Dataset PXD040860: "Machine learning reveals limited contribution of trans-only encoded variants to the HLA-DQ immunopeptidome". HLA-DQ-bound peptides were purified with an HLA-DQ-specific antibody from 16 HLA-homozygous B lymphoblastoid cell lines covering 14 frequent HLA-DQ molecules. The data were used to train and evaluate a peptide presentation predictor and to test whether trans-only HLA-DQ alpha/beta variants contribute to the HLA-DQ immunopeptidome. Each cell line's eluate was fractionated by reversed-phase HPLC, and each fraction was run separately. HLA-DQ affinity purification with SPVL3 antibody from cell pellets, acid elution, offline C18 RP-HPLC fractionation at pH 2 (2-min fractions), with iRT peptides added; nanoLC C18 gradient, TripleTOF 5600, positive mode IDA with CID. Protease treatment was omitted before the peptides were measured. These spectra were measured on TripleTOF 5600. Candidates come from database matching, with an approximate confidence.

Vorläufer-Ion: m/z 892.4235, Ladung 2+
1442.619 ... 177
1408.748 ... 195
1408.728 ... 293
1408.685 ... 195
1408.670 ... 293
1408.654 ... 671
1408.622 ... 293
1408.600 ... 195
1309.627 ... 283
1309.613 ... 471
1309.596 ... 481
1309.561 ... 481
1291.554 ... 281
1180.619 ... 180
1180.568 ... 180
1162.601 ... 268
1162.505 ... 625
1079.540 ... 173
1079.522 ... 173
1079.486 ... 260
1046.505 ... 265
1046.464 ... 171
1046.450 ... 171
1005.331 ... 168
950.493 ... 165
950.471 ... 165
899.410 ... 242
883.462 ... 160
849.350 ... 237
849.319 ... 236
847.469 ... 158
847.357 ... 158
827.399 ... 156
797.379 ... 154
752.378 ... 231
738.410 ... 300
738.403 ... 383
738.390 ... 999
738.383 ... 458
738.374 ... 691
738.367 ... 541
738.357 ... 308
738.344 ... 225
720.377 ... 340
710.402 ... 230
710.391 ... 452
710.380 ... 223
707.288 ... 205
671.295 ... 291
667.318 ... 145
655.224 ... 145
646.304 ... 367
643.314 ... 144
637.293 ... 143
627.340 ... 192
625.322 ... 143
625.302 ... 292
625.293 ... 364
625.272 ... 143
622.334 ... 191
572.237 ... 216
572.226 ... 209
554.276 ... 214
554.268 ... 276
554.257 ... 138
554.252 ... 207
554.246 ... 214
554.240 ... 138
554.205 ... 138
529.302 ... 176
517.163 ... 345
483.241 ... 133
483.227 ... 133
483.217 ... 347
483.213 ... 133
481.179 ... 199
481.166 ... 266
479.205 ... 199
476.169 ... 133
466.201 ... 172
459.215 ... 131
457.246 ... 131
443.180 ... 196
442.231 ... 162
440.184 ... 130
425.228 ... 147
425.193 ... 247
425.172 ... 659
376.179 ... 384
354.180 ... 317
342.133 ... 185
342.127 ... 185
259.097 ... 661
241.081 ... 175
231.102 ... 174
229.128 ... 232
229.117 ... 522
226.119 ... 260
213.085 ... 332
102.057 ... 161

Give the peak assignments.
y(3)	376.18
y(9)	1046.45
b(4)	425.23
b(5)	554.26
b(6)	625.29
b(7)	738.37
b(9)	950.47
b(10)	1079.49
b(11)	1180.57
b(12)	1309.60
b(13)	1408.65
y(2)-18	259.10
y(4)-18	457.25
b(7)-18	720.38
b(11)-18	1162.51
b(12)-18	1291.55
a(7)	710.38
internal-PDE	342.13
internal-PQQ	354.18
internal-QEAL	442.23
internal-PDET	443.18
internal-ETEV	459.22
internal-PQQE	483.22
internal-PDETE	572.23
internal-PDETEV	671.30
E immonium	102.06

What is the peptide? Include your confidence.
1. APQQEALPDETEVVEE [0.99]

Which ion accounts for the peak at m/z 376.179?
At m/z 376.179 the ion is y(3), which denotes the last 3 residues (VEE), charge 1+.

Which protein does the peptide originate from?
SPARC (SPARC, P09486), residues 18 to 33.

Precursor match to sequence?
Calc. m/z 892.4153, error +9.2 ppm.